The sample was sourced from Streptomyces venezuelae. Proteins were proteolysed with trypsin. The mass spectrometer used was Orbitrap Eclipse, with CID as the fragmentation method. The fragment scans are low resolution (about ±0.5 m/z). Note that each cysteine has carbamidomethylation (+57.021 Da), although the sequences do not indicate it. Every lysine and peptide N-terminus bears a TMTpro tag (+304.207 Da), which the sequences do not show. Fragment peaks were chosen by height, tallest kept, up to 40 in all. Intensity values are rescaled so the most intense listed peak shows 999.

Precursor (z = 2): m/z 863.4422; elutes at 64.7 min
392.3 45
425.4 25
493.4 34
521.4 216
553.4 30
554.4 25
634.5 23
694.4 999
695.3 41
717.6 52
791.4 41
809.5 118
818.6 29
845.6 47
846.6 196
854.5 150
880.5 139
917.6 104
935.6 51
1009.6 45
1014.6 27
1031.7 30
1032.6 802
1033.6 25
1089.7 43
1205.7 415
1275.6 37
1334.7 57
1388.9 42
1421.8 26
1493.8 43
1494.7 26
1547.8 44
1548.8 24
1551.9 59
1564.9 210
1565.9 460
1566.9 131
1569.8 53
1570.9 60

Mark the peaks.
m/z 694.4: y5
m/z 1032.6: b7
m/z 1205.7: y10
m/z 521.4: b2
m/z 846.6: b5
m/z 854.5: precursor-18^2
m/z 880.5: y7
m/z 809.5: y6
m/z 917.6: b6
m/z 1551.9: b11
m/z 1334.7: y11
m/z 717.6: b4
m/z 392.3: b1
m/z 1009.6: y8
m/z 1089.7: b8
m/z 1388.9: b10
m/z 791.4: y6-18
m/z 695.3: y5 isotope
m/z 1275.6: b9
m/z 493.4: a2
m/z 818.6: a5
m/z 1014.6: b7-18
m/z 1033.6: b7 isotope

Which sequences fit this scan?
{"SEPVEADGWIYR": "very high, 99%"}

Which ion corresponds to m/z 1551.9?
m/z 1551.9, ion b11, the first 11 residues (SEPVEADGWIY), charge 1+.